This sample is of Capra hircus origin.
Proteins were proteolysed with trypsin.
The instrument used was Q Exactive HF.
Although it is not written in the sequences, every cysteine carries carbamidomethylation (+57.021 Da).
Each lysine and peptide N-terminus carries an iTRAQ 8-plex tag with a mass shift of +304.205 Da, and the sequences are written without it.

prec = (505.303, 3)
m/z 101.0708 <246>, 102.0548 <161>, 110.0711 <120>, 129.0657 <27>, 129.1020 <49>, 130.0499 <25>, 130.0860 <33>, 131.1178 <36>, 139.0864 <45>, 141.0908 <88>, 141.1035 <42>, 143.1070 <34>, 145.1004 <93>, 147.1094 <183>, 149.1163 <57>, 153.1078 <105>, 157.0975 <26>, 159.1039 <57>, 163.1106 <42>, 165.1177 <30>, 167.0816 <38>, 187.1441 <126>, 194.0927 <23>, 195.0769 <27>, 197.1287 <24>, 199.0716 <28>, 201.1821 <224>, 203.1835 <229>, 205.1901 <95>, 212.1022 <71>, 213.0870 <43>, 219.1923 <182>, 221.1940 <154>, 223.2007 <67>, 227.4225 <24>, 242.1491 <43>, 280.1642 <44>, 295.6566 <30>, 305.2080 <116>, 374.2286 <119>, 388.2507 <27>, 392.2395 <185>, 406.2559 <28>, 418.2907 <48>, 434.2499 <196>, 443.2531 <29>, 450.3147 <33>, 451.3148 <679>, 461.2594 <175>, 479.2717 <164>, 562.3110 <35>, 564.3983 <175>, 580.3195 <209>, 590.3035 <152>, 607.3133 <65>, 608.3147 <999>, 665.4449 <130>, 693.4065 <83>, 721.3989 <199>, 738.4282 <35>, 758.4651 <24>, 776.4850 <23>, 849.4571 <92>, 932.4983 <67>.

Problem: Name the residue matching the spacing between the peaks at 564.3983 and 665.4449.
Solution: Difference 101.0466, in line with threonine (T) (residue mass 101.0477).

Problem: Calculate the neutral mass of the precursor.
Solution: Neutral mass = 3 × (m/z − 1.00728) = 1512.887 Da.

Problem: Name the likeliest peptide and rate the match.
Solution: {"SSELQTIK": "99%"}

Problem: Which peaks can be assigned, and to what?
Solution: Q immonium = 101.0708, E immonium = 102.0548, LQ internal = 242.1491, whole tag = 305.2080, y4-18(2+) = 388.2507, b1 = 392.2395, y1 = 451.3148, b2-18 = 461.2594, b2 = 479.2717, y2 = 564.3983, a3 = 580.3195, b3-18 = 590.3035, b3 = 608.3147, y3 = 665.4449, a4 = 693.4065, b4 = 721.3989, b5 = 849.4571, b6-18 = 932.4983

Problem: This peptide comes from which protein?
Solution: RRM domain-containing protein (A0A8C2R5X8), residues 184 to 191 (not unique: other genes encoding it, 6).